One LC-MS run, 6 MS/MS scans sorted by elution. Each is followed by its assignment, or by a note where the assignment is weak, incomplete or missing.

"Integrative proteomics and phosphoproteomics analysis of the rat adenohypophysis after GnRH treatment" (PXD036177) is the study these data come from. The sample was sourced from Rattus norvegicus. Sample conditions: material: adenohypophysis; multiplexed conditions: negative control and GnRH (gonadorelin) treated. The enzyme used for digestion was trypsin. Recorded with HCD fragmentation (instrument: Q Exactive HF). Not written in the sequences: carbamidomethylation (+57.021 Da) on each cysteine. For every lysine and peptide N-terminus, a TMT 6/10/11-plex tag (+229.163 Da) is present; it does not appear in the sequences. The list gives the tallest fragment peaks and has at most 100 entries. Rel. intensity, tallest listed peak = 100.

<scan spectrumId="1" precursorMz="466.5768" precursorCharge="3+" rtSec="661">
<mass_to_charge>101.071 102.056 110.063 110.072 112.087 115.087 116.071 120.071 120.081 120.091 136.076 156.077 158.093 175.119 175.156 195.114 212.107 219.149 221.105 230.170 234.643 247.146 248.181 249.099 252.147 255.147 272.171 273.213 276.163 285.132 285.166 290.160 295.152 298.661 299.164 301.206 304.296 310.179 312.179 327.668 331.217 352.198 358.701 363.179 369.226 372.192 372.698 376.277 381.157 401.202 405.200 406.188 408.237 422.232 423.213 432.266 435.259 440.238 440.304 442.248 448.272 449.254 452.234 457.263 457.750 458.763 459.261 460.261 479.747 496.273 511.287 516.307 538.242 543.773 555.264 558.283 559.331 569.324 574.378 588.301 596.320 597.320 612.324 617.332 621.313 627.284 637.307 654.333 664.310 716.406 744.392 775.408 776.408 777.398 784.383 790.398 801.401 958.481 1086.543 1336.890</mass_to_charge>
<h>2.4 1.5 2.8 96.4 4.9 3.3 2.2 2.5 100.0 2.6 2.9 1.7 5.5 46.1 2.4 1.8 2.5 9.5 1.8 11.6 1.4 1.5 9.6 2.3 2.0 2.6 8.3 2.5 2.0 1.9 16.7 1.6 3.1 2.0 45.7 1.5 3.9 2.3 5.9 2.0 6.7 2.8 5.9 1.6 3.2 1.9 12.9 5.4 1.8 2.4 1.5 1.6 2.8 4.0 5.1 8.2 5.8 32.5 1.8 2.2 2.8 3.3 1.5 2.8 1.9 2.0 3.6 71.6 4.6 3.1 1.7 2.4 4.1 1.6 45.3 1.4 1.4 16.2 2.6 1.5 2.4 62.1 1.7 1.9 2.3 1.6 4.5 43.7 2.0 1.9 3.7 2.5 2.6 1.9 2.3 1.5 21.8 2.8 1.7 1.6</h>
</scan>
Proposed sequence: TEHFVDQHR
Estimated probability: 0.99
Theoretical neutral mass: 1396.7051 Da
Matched intensity: 80%
Protein's organism: Rattus norvegicus
Order taken from the database: none
Ions assigned: 120.081 -> imm. F, 110.072 -> imm. H, 460.261 -> b2, 597.320 -> b3, 175.119 -> y1, 299.164 -> b3^2, 555.264 -> y4, 654.333 -> y5, 440.238 -> y3, 801.401 -> y6, 569.324 -> a3, 372.698 -> b4^2, 230.170 -> intact tag, 219.149 -> internal-FV-28, 432.266 -> a2, 331.217 -> b1, 312.179 -> y2, 158.093 -> y1-17, 423.213 -> y3-17, 112.087 -> imm. R-17, 479.747 -> b6^2, 637.307 -> y5-17, 538.242 -> y4-17, 422.232 -> b5^2, 744.392 -> b4, 295.152 -> y2-17, 958.481 -> b6, 212.107 -> y3-17^2, 101.071 -> imm. Q, 401.202 -> y6^2, 442.248 -> b2-18, 327.668 -> y5^2, 1086.543 -> b7, 543.773 -> b7^2, 290.160 -> b3-18^2, 102.056 -> imm. E, 247.146 -> internal-FV

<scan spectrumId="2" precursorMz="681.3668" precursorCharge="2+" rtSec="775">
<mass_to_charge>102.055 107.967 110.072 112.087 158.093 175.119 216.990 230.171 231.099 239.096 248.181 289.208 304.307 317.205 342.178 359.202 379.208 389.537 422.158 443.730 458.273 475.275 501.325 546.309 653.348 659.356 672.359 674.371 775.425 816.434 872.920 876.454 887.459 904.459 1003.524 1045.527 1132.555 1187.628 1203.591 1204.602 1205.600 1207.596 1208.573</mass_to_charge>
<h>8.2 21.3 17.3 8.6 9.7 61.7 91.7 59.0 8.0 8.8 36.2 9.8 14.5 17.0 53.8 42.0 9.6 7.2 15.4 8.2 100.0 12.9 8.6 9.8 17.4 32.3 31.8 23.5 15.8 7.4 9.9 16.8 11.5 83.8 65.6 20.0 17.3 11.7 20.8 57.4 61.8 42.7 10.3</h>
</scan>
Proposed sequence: SGTAQTEVPSR
Estimated probability: 0.99
Theoretical neutral mass: 1360.7149 Da
Matched intensity: 56%
Protein's organism: Rattus norvegicus
Order taken from the database: G2-T3, P9-S10
Ions assigned: 458.273 -> y4, 904.459 -> b7, 1003.524 -> b8, 175.119 -> y1, 230.171 -> intact tag, 342.178 -> y3-17, 359.202 -> y3, 672.359 -> precursor-18^2, 674.371 -> b5, 1045.527 -> y10, 317.205 -> b1, 775.425 -> b6, 475.275 -> b3, 1187.628 -> b10, 887.459 -> y8, 289.208 -> a1, 546.309 -> b4, 158.093 -> y1-17, 112.087 -> imm. R-17, 102.055 -> imm. E, 231.099 -> internal-TE, 816.434 -> y7

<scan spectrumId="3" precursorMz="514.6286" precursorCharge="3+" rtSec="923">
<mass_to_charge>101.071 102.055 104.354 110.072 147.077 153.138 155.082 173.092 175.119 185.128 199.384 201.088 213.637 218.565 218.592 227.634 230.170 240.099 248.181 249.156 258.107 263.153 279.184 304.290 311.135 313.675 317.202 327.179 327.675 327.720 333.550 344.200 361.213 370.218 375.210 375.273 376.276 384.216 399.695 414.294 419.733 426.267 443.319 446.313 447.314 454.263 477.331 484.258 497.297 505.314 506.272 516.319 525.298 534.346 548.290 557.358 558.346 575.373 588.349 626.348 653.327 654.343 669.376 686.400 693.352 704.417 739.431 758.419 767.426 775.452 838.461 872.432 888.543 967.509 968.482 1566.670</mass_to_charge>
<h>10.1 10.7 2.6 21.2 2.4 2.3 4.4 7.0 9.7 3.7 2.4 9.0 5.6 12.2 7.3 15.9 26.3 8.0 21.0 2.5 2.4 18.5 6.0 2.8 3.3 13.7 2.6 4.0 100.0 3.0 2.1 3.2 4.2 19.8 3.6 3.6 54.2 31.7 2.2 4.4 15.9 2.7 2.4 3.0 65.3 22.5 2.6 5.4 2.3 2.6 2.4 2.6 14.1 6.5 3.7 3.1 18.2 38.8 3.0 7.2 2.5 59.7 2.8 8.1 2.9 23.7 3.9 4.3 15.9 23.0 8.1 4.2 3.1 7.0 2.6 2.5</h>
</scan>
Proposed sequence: SHAEIAEQAK
Estimated probability: 0.99
Theoretical neutral mass: 1540.8615 Da
Matched intensity: 79%
Order taken from the database: none
Ions assigned: 327.675 -> b4^2, 447.314 -> y2, 654.343 -> b4, 376.276 -> y1, 575.373 -> y3, 384.216 -> b5^2, 230.170 -> intact tag, 704.417 -> y4, 775.452 -> y5, 454.263 -> b2, 110.072 -> imm. H, 263.153 -> b3^2, 558.346 -> y3-17, 419.733 -> b6^2, 227.634 -> b2^2, 767.426 -> b5, 525.298 -> b3, 102.055 -> imm. E, 101.071 -> imm. Q, 201.088 -> internal-AE, 686.400 -> y4-18, 838.461 -> b6, 240.099 -> internal-EQ-18, 626.348 -> a4, 173.092 -> internal-AE-28, 967.509 -> b7, 484.258 -> b7^2, 758.419 -> y5-17, 739.431 -> a5, 548.290 -> b8^2, 185.128 -> internal-IA, 375.210 -> b5-18^2, 344.200 -> y4-17^2, 888.543 -> y6, 557.358 -> y3-18, 426.267 -> a2, 317.202 -> b1, 258.107 -> internal-EQ

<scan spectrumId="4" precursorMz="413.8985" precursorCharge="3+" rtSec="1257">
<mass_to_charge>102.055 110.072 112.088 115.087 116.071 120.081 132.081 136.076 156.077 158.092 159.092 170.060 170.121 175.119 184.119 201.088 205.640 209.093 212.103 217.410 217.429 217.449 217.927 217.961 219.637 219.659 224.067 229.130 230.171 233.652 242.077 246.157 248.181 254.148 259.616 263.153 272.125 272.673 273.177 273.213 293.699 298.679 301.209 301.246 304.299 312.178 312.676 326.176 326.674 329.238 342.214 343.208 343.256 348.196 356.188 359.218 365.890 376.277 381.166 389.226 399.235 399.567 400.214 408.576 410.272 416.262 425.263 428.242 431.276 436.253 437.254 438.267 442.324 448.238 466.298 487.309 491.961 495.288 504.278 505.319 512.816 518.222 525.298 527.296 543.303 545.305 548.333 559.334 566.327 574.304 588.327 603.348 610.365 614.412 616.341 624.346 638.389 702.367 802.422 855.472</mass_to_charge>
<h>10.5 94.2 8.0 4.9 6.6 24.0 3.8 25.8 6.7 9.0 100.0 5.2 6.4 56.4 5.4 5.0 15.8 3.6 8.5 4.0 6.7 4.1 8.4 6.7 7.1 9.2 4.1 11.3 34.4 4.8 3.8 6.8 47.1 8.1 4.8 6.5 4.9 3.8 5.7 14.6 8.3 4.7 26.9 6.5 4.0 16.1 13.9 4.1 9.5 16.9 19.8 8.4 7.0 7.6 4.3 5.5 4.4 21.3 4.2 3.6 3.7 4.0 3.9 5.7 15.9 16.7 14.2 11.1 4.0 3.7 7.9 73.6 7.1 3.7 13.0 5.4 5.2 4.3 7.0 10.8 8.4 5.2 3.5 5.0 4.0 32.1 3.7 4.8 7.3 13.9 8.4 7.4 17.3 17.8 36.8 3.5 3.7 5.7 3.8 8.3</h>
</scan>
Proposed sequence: AHWAEAVAR
Estimated probability: 0.99
Theoretical neutral mass: 1238.6723 Da
Matched intensity: 49%
Protein's organism: Rattus norvegicus
Order taken from the database: none
Ions assigned: 159.092 -> imm. W, 110.072 -> imm. H, 438.267 -> b2, 175.119 -> y1, 616.341 -> y6, 230.171 -> intact tag, 545.305 -> y5, 301.209 -> b1, 416.262 -> y4, 410.272 -> a2, 273.213 -> a1, 312.676 -> b3^2, 229.130 -> y2-17, 102.055 -> imm. E, 158.092 -> y1-17, 112.088 -> imm. R-17, 348.196 -> b4^2, 219.637 -> b2^2, 246.157 -> y2, 201.088 -> internal-AE, 527.296 -> y5-18, 272.125 -> internal-AEA, 802.422 -> y7, 399.235 -> y4-17, 448.238 -> b6^2, 624.346 -> b3

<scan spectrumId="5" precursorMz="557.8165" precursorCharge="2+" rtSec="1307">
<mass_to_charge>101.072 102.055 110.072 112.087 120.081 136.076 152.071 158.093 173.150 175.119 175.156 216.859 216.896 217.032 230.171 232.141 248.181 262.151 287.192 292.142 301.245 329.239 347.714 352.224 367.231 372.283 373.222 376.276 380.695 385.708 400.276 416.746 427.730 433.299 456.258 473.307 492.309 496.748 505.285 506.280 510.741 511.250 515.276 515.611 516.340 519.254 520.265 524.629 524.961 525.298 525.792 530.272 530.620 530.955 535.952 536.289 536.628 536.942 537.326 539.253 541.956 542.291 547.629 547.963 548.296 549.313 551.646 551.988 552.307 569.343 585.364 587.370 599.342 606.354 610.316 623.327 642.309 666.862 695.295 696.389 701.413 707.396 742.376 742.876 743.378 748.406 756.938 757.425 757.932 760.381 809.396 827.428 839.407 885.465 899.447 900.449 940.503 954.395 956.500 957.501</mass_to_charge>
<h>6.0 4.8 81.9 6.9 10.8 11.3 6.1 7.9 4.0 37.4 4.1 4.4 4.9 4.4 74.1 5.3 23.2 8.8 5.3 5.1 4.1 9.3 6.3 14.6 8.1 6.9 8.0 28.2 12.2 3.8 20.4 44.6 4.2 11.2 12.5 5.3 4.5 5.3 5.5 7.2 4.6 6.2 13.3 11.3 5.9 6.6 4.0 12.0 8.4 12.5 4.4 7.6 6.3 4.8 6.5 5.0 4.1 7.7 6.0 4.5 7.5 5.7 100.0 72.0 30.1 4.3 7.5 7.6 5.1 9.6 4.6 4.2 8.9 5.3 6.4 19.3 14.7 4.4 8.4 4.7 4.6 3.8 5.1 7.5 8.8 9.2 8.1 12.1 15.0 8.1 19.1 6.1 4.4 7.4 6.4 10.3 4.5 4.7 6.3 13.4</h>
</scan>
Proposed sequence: HIESMIR
Estimated probability: 0.55
Alternative assignments: HLESMLR 0.35
Ions assigned for the leading candidate: 110.072 -> imm. H, 230.171 -> intact tag, 175.119 -> y1, 748.406 -> y6, 367.231 -> b1, 158.093 -> y1-17, 506.280 -> y4, 112.087 -> imm. R-17, 827.428 -> b5, 102.055 -> imm. E, 696.389 -> b4, 940.503 -> b6, 549.313 -> precursor-17^2

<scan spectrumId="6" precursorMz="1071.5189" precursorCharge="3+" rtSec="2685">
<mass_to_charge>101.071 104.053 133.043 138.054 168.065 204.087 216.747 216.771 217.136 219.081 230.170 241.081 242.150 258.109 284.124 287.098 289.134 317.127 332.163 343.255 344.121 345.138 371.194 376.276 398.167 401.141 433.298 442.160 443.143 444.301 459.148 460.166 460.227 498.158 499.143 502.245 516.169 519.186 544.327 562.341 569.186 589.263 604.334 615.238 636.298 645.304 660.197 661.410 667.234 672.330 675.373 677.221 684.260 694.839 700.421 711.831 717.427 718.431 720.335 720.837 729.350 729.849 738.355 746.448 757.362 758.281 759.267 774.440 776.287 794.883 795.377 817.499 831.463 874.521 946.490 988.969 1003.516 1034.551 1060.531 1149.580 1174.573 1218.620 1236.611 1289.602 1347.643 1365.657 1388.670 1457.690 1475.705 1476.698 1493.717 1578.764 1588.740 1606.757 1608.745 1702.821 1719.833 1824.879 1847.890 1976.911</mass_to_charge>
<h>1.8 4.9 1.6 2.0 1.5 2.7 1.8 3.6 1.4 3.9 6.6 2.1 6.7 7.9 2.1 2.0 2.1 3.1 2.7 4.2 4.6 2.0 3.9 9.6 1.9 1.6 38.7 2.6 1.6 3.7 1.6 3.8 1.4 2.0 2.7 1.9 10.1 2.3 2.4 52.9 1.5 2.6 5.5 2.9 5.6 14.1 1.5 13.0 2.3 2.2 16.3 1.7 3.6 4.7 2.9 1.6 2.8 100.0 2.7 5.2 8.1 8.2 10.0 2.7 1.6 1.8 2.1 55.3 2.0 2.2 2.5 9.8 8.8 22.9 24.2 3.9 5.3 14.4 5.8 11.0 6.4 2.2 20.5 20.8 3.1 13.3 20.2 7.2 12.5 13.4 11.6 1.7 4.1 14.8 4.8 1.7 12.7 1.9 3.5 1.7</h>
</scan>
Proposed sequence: LTCAVGDGGNDVSMIQESDCGVGVEGK
Estimated probability: 0.99
Theoretical neutral mass: 3211.5201 Da
Matched intensity: 81%
Order taken from the database: none
Ions assigned: 718.431 -> y5, 774.440 -> b5, 562.341 -> y3, 433.298 -> y2, 946.490 -> b7, 874.521 -> y7, 1289.602 -> b11, 1236.611 -> y10, 1388.670 -> b12, 675.373 -> b4, 1606.757 -> b14, 1034.551 -> y8, 1476.698 -> y12-17, 1365.657 -> y11, 661.410 -> y4, 1719.833 -> b15, 1475.705 -> b13, 1493.717 -> y12, 1149.580 -> y9, 738.355 -> y12-18^2, 817.499 -> y6, 376.276 -> y1, 831.463 -> b6, 258.109 -> internal-QE, 1457.690 -> b13-18, 242.150 -> internal-IQ, 230.170 -> intact tag, 1174.573 -> b10, 1060.531 -> b9, 604.334 -> b3, 1003.516 -> b8, 104.053 -> imm. M, 344.121 -> internal-DGGN, 343.255 -> b1, 1588.740 -> b14-18, 219.081 -> internal-SM, 371.194 -> internal-IQE, 460.166 -> internal-QESD, 444.301 -> b2, 1847.890 -> b16, 1347.643 -> y11-18, 317.127 -> internal-CGV, 700.421 -> y5-18, 746.448 -> a5, 332.163 -> internal-SMI, 544.327 -> y3-18, 345.138 -> internal-QES, 287.098 -> internal-GND, 1824.879 -> y15, 101.071 -> imm. Q, 133.043 -> imm. C(cam), 460.227 -> internal-SMIQ